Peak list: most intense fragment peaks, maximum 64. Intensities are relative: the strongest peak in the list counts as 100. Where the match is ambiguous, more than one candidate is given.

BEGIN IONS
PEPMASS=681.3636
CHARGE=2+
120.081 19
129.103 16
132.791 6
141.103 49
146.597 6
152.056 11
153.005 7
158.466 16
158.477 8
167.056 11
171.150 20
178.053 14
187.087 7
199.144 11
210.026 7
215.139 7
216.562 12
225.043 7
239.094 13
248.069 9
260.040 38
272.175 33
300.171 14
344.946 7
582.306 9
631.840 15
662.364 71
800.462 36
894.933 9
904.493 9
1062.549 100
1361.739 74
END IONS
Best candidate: LWSAEIPNIYR (prob. 0.45) or LWSAEIPNLYR (prob. 0.45)
Precursor neutral mass: 1360.713 Da
Fragment assignments for the leading candidate: y_9 (1062.549), y_5 (662.364), a_2 (272.175), b_2 (300.171), y_7 (904.493)

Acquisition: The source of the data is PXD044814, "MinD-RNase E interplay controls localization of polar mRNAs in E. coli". The biological source of the sample is Escherichia coli. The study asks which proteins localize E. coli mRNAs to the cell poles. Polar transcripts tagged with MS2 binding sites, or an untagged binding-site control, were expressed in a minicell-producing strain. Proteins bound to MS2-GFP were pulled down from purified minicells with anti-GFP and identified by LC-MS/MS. Sample conditions: strain: chi1488 (minicell-producing); material: minicells (cell poles); extract: anti-GFP pull-down of MS2-GFP-bound RNA, on-bead tryptic digest. The proteins were cleaved with trypsin. The peptides were measured on Q Exactive Plus. Fragment m/z values are singly charged equivalents where a charge could be assigned, and as recorded otherwise.